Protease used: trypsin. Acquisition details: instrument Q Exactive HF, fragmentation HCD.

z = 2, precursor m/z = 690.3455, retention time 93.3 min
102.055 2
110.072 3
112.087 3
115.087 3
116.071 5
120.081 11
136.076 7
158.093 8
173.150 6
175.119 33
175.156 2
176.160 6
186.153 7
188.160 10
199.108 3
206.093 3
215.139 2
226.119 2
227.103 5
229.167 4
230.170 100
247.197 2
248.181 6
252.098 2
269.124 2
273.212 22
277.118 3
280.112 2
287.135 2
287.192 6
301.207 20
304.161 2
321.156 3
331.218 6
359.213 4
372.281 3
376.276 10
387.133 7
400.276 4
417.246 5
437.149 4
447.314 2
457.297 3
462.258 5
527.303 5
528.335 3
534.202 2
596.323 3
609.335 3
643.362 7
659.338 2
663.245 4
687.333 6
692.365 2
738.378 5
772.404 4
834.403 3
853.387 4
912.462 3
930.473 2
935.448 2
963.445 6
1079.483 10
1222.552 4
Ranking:
1. [TMT6plex]-APEC[Carbamidomethyl]FEIER (confidence 99%)
Theoretical neutral mass: 1378.6754 Da
Mass error: +0.8 ppm
Matched intensity: 61%
Bond coverage: 7 of 8
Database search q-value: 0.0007
Precursor neutral mass: 1378.676 Da
Peak identities: 175.119 y1, 304.161 y2, 417.246 y3, 853.387 y6, 1079.483 y8, 301.207 b1, 527.303 b3, 687.333 b4, 834.403 b5, 963.445 b6, 158.093 y1-NH3, 287.135 y2-NH3, 273.212 a1, 659.338 a4, 935.448 a6, 387.133 internal-PEC[Carbamidomethyl], 437.149 internal-EC[Carbamidomethyl]F, 534.202 internal-PEC[Carbamidomethyl]F, 663.245 internal-PEC[Carbamidomethyl]FE, 102.055 immonium E, 112.087 immonium R-NH3, 120.081 immonium F, 230.170 intact tag